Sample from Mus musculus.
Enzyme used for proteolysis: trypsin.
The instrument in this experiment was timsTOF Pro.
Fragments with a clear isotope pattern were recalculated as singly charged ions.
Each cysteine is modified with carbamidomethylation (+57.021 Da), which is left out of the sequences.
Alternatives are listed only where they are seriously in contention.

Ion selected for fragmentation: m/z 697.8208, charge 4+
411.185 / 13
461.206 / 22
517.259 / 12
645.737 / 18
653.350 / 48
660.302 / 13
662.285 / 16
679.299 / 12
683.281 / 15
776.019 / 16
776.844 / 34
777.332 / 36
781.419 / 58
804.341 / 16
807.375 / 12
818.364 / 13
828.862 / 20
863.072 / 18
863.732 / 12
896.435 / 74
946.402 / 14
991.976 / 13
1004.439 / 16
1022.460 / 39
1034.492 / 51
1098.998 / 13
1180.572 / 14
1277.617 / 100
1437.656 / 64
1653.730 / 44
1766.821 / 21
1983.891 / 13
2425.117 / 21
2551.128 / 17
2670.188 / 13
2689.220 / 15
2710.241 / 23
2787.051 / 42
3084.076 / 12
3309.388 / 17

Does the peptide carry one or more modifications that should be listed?
No reportable modification.

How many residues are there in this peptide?
Residues: 23.

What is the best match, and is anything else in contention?
* TTCTKSQTNLTDCPFHDQPHLMR (very strong, 99%)

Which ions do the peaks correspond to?
517.259  y8++
653.350  y5
662.285  b6-NH3
679.299  b6
776.844  y12++
781.419  y6
807.375  b7
818.364  y13-H2O++
896.435  y7
1004.439  b17++
1022.460  b9
1098.998  y18++
1180.572  y9
1277.617  y10
1437.656  y11
1653.730  y13
1766.821  y14
2670.188  y22-NH3